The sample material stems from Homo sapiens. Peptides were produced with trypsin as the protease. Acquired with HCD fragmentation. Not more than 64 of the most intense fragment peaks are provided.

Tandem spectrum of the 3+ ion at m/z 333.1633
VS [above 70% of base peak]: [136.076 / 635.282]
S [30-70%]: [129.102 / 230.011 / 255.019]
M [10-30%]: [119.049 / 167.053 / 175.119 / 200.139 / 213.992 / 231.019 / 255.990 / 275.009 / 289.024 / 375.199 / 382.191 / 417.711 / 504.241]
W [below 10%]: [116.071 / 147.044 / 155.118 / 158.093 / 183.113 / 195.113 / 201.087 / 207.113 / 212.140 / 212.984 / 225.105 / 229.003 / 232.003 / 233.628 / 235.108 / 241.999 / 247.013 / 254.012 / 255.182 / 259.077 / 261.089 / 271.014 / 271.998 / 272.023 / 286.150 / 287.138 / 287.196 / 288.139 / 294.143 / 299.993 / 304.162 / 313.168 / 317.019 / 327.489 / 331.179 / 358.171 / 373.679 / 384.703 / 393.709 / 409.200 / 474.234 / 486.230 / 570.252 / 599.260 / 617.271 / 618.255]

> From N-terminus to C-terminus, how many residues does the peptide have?
It has 8 residues.

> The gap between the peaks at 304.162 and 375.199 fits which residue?
The residue matching the gap of 71.037 is alanine (A), residue mass 71.037.

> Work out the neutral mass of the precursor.
Taking the proton mass 1.00728 off the m/z and then multiplying by 3 gives 996.468 Da.

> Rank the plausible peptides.
YAKMEAER
P(correct): 99%
Alternatives: -

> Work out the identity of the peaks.
- immonium Y, 136.08
- y5, 635.28
- y4, 504.24
- y3, 375.20
- y7^2+, 417.71
- y1, 175.12
- y6^2+, 382.19
- internal AK, 200.14
- y4-H2O, 486.23
- y2, 304.16
- y6-NH3^2+, 373.68
- a2, 207.11
- internal AKM, 331.18
- y2-NH3, 287.14
- internal ME, 261.09
- y2-H2O, 286.15
- y5-H2O, 617.27
- y7-NH3^2+, 409.20
- y5-NH3, 618.26
- y3-NH3, 358.17
- internal EA, 201.09
- y1-NH3, 158.09
- b2, 235.11
- p-NH3^3+, 327.49

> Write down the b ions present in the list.
b2.